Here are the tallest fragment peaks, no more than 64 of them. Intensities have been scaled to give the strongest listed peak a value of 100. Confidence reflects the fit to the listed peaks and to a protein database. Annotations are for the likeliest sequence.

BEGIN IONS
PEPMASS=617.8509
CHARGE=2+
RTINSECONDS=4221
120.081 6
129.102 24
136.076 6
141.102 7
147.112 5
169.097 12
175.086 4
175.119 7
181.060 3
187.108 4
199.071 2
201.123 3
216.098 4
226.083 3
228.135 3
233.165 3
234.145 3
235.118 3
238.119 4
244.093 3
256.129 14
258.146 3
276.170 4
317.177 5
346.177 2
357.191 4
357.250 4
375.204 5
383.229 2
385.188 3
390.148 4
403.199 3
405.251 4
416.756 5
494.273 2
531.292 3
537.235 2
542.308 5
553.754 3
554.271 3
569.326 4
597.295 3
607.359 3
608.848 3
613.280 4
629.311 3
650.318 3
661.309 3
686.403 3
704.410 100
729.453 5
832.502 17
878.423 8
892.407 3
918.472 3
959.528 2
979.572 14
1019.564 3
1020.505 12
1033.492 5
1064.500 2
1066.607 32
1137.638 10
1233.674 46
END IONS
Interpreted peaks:
ion	m/z
y1	175.12
y4	494.27
y5	607.36
y6	704.41
y7	832.50
y7^2	416.76
y8	979.57
y9	1066.61
y10	1137.64
y10^2	569.33
b2	169.10
b3	256.13
b4	403.20
b5	531.29
y6-H2O	686.40
b3-H2O	238.12
b4-H2O	385.19
a2	141.10
a3	228.14
a4	375.20
prec-H2O^2	608.85
int. FK	276.17
int. PLAT	383.23
imm(F)	120.08
Ranking:
1. PASFKPLATFR 0.99
Elemental formula: C59H91N15O14; Precursor error: +0.2 ppm; Explained intensity: 56%; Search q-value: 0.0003; Protein match: Protein FAM154B (g.17427, A0A1B6FNK7); Residues: 37-47; Precursor neutral mass: 1233.687 Da

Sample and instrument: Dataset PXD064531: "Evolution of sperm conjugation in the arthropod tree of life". Protein cleavage by trypsin. Which instrument? Orbitrap Fusion Lumos.